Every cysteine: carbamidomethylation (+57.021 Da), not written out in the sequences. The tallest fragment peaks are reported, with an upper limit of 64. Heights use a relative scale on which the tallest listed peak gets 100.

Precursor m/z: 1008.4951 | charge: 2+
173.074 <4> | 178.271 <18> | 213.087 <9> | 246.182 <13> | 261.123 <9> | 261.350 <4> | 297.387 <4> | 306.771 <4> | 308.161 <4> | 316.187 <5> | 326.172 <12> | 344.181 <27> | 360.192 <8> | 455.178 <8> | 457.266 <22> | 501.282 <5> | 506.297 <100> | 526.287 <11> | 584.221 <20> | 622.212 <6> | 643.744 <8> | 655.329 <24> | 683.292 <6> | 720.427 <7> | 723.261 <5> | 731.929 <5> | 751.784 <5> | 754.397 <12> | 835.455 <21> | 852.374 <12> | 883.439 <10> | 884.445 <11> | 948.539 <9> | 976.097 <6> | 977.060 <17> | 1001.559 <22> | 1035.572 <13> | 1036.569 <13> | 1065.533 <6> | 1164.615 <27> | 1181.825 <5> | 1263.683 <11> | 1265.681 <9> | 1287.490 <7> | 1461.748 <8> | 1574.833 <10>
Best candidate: [Acetyl]-STLLS[Phospho]EVESIDTLPYVK, 99%
Formula: C87H143N18O34P | Backbone bonds with an ion: 10 of 16 | Measured neutral mass: 2014.976 Da | Residues the ladder does not order: S1-L3, S5-E6, T12-L13, P14-Y15, V16-K17
Peak labels:
| m/z | ion |
|---|---|
| 213.087 | b2-H2O |
| 246.182 | y2 |
| 261.123 | internal PY |
| 316.187 | a3 |
| 326.172 | b3-H2O |
| 344.181 | b3 |
| 360.192 | internal PYV |
| 457.266 | b4 |
| 506.297 | y4 |
| 526.287 | b5-H3PO4 |
| 655.329 | b6-H3PO4 |
| 720.427 | y6 |
| 754.397 | b7-H3PO4 |
| 835.455 | y7 |
| 852.374 | b7 |
| 883.439 | b8-H3PO4 |
| 884.445 | y15-H2O^2+ |
| 948.539 | y8 |
| 1035.572 | y9 |
| 1036.569 | y9 13C |
| 1164.615 | y10 |
| 1263.683 | y11 |
| 1461.748 | y13-H3PO4 |
| 1574.833 | y14-H3PO4 |

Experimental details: The study covers Saccharomyces cerevisiae and Homo sapiens. Sample details: extract: phosphopeptides (Fe(III)-IMAC enrichment). Instrument used: Orbitrap Fusion Lumos.